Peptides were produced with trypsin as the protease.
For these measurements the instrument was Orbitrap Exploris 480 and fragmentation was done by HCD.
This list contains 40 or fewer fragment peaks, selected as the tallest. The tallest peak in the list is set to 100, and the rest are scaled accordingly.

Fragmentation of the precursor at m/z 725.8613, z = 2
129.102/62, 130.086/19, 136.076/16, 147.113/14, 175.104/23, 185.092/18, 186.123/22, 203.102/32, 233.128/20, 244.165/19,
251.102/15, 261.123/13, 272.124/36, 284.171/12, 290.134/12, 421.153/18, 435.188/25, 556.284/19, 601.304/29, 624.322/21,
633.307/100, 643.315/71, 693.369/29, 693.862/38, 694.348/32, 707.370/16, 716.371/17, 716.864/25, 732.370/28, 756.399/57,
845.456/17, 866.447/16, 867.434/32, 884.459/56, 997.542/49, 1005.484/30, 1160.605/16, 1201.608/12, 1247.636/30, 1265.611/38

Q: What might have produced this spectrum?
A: GKPYC(cam)IGIM(ox)GNPK - very high

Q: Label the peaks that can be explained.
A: 129.10 is y1-H2O+, 130.09 is y1-NH3+, 136.08 is imm(Y), 147.11 is y1+, 186.12 is b2+, 244.17 is y2+, 421.15 is PYC(cam) internal, 601.30 is y11-CH4SO++, 633.31 is y11++, 693.86 is prec-CH4SO++, 716.86 is prec-H2O++, 732.37 is y7+, 845.46 is y8+, 1005.48 is y9+, 1201.61 is y11-CH4SO+, 1265.61 is y11+
Likely co-fragmented peptide: TTSYIQISTGNHK, 2+, precursor 725.37. Ions: 203.10 is b2+, 284.17 is y2+, 290.13 is b3+, 556.28 is y5+, 643.32 is y6+, 756.40 is y7+, 884.46 is y8+, 997.54 is y9+, 1160.61 is y10+, 1247.64 is y11+